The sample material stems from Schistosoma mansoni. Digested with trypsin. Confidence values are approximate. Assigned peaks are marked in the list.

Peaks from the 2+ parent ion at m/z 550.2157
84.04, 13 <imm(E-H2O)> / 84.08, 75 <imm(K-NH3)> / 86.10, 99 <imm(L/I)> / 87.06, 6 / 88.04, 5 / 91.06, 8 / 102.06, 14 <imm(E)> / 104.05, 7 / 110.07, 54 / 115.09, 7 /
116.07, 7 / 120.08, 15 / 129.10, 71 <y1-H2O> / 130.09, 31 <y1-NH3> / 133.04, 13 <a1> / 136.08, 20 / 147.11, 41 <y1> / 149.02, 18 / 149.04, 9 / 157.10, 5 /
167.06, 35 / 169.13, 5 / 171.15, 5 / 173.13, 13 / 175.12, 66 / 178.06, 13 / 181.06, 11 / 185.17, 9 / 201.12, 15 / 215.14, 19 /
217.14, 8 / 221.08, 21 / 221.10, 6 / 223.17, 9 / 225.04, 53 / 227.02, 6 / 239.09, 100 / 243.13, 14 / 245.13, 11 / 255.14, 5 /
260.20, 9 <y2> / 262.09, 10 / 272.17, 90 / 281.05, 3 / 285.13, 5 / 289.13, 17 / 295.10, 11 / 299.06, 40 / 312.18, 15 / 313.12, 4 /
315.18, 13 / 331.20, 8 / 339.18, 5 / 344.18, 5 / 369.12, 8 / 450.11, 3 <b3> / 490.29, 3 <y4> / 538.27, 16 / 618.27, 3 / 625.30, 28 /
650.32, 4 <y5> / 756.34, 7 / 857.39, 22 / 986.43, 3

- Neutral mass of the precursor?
  The neutral mass is 1098.417 Da, from (m/z − 1.00728) × 2.

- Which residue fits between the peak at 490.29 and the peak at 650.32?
  gap=160.03; residue=cysteine (C) with carbamidomethylation; residue mass=160.03

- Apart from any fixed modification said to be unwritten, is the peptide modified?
  Yes - carbamidomethylation on C1, carbamidomethylation on C2 and carbamidomethylation on C4.

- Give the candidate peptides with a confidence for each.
  * C[+57.0215]C[+57.0215]EC[+57.0215]TELK	99%

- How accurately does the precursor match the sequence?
  Using the theoretical m/z of 550.2145, one obtains an error of +2.2 ppm.

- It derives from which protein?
  alkaline phosphatase (A8TKU6), residues 149 to 156; number of other genes with the same peptide: 1.

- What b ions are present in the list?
  b3.